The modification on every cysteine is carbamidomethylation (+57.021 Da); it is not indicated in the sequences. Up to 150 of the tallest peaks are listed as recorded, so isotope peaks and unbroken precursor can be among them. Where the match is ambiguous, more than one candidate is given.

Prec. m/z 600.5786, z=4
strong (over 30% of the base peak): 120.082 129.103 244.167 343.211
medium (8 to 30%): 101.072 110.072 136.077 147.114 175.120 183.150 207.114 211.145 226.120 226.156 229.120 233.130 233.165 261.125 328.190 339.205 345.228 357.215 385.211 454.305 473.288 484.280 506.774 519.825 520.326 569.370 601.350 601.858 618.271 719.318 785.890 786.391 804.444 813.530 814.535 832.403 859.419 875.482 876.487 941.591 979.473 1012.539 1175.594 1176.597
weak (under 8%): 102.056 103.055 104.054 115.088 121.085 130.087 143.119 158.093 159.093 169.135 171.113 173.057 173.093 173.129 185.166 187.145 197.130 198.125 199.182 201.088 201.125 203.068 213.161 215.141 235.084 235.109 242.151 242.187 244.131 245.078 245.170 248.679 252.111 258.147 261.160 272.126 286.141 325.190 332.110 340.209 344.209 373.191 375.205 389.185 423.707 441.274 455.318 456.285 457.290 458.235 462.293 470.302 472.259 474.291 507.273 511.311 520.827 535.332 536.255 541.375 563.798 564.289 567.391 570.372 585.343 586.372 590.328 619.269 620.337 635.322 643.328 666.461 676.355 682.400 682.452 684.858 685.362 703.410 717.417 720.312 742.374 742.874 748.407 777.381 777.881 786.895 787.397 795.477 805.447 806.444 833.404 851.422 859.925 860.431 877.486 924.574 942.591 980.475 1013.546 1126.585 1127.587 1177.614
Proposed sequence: IKDLVIFSDELNHASMIQGIR
P(correct): 99%
Alternatives: none
Modifications: none
Cleavages seen: 18 of 20
Protein's organism: Candida albicans
Matched peaks:
175.120 y1
345.228 y3
473.288 y4
586.372 y5
717.417 y6
804.444 y7
875.482 y8
1012.539 y9
506.774 y9++
1126.585 y10
563.798 y10++
620.337 y11++
684.858 y12++
742.374 y13++
785.890 y14++
859.419 y15++
242.187 b2
357.215 b3
470.302 b4
569.370 b5
682.452 b6
158.093 y1-NH3
676.355 y12-NH3++
777.381 y14-NH3++
339.205 b3-H2O
541.375 a5
328.190 internal DLV
332.110 internal SDE
373.191 internal MIQ
441.274 internal DLVI
456.285 internal KDLV
101.072 Imm-Q
102.056 Imm-E
104.054 Imm-M
110.072 Imm-H
120.082 Imm-F
121.085 Imm-F isotope
340.209 b3-H2O isotope
457.290 internal KDLV isotope
474.291 y4 isotope
507.273 y9++ isotope
570.372 b5 isotope
685.362 y12++ isotope
742.874 y13++ isotope
777.881 y14-NH3++ isotope
786.391 y14++ isotope
786.895 y14++ 2nd isotope
787.397 y14++ 3rd isotope
805.447 y7 isotope
806.444 y7 2nd isotope
859.925 y15++ isotope
860.431 y15++ 2nd isotope
876.487 y8 isotope
877.486 y8 2nd isotope
1013.546 y9 isotope
1127.587 y10 isotope
Probable co-eluting peptide: DGIPIQPVFITCDPAR/3 at m/z 600.31, with b2 173.057, b3 286.141, y3 343.211, y4 458.235, y5 618.271, y6 719.318, y7 832.403, y8 979.473, y10 1175.594

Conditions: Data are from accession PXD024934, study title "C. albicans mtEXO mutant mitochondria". Organism of origin: Candida albicans. Recorded for this sample: material: isolated mitochondria; extract: FASP trypsin digest. The peptides come from proteins digested with trypsin. Fragment spectra were generated by HCD and measured on LTQ Orbitrap Elite.